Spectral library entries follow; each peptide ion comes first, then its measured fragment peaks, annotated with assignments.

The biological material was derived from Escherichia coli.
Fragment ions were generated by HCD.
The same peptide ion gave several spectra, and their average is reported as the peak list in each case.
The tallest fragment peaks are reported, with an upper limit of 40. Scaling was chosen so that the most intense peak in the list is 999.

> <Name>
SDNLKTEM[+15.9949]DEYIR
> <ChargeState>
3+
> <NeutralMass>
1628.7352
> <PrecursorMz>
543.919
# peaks
(120.081 303)
(128.107 192)
(129.102 999)
(130.087 194)
(136.076 392) "immonium Y"
(147.113 344)
(157.061 305)
(171.113 136)
(175.072 208) "a2"
(175.119 529) "y1"
(199.181 143)
(203.066 203) "b2"
(210.025 265)
(225.123 207)
(243.135 156)
(251.066 638)
(270.145 200)
(288.203 145) "y2"
(303.435 222)
(310.176 672)
(315.064 310)
(315.167 282)
(379.712 186)
(425.205 152)
(429.246 625)
(429.747 824)
(451.266 182) "y3"
(524.273 153)
(526.312 168)
(600.785 138) "y9^2"
(695.339 144) "y5"
(714.348 142) "y11^2"
(757.409 204)
(758.415 259)
(772.385 343)
(845.462 390)
(846.444 144)
(857.483 272)
(858.486 286)
(1072.462 155) "y8"
Conf.: 0.99

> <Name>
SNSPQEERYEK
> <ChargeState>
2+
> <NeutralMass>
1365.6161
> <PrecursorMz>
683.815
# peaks
(97.472 97)
(129.102 176) "y1-18"
(130.086 109) "y1-17"
(147.113 218) "y1"
(157.061 84)
(175.118 164)
(185.055 92) "b2-17"
(202.082 725) "b2"
(226.118 118) "internal PQ"
(246.155 85)
(289.113 240) "b3"
(317.192 182)
(355.069 100)
(359.027 155)
(412.183 111)
(429.088 109)
(432.219 105)
(476.213 177)
(485.219 105)
(522.244 82)
(525.748 455)
(531.251 82) "y8-17^2"
(534.753 621)
(539.761 999) "y8^2"
(574.271 173) "y9-18^2"
(583.277 577) "y9^2"
(595.318 104) "y4"
(617.771 169)
(626.776 401)
(634.796 99)
(635.782 391)
(674.808 107) "precursor-18^2"
(675.303 235) "precursor-17^2"
(724.358 166) "y5"
(841.370 147)
(853.403 223) "y6"
(981.459 174) "y7"
(1078.513 712) "y8"
(1165.544 203) "y9"
(1220.512 106) "b10"
Conf.: 0.99

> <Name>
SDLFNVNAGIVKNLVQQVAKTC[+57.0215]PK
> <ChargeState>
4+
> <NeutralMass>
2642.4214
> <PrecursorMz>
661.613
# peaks
(185.092 275)
(186.124 641)
(203.066 716) "b2"
(203.102 332)
(233.165 412)
(244.166 365) "y2"
(262.119 733) "internal FN"
(298.176 270)
(316.151 792) "b3"
(505.240 245) "y4"
(633.339 259) "y5"
(655.372 275)
(656.708 390) "y18^3"
(689.730 306) "y19^3"
(693.386 315) "y12^2"
(704.377 775) "y6"
(727.745 366) "y20^3"
(747.431 300)
(747.931 335)
(757.431 322) "y13^2"
(776.769 269) "y21^3"
(782.949 341)
(783.450 449)
(803.445 438) "y7"
(806.964 479) "y14^2"
(809.501 353)
(833.473 441)
(833.973 664)
(890.016 271)
(890.516 474)
(892.017 800) "y16^2"
(894.482 216)
(895.484 274)
(927.537 493) "y17^2"
(931.504 370) "y8"
(976.046 223) "y18-17^2"
(984.558 999) "y18^2"
(1008.570 328)
(1034.093 232) "y19^2"
(1059.563 507) "y9"
Conf.: 0.99